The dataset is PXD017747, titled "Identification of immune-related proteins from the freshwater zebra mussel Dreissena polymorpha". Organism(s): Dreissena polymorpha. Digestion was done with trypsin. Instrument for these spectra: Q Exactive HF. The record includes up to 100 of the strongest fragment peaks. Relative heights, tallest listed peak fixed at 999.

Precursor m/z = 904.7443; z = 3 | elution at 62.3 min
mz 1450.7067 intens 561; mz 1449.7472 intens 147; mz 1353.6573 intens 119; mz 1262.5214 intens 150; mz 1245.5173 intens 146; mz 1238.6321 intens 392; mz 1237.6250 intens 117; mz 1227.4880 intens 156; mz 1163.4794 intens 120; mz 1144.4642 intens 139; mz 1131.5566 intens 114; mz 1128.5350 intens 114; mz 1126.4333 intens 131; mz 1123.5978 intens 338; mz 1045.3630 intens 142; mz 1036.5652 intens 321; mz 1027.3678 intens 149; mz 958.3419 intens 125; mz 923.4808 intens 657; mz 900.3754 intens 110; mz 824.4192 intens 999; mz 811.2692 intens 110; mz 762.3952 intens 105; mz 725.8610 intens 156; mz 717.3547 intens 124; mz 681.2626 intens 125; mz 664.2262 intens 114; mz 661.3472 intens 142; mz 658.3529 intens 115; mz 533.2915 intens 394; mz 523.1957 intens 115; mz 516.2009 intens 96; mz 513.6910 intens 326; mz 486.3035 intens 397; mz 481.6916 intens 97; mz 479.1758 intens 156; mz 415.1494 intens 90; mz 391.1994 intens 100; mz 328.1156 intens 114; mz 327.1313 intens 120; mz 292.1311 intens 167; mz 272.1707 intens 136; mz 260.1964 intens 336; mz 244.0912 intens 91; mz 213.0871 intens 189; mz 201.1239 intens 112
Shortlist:
1. QDGGGEHM[Oxidation]FSVTPDN[Deamidated]SLVYQSADLK - 0.95
PTMs: oxidation on M8 and deamidation on N15; Theoretical neutral mass: 2711.2021 Da; Explained intensity: 69%; Bonds covered: 13 of 24; Observed mass: 2711.211 Da
Assignments: 824.4192 y7; 923.4808 y8; 1450.7067 y13; 533.2915 y5; 1238.6321 y11; 1123.5978 y10; 260.1964 y2; 1036.5652 y9; 213.0871 int. PD; 292.1311 int. YQ; 725.8610 y13²⁺; 479.1758 b9-H2O²⁺; 1262.5214 b12; 1045.3630 b10-NH3; 661.3472 y6; 958.3419 b9-NH3; 681.2626 b7; 717.3547 y13-NH3²⁺; 1353.6573 y12; 523.1957 b10-NH3²⁺; 328.1156 int. PDN[Deamidated]; 664.2262 b7-NH3; 201.1239 int. VT; 811.2692 b8-NH3; 391.1994 int. VYQ; 244.0912 b2; 415.1494 b5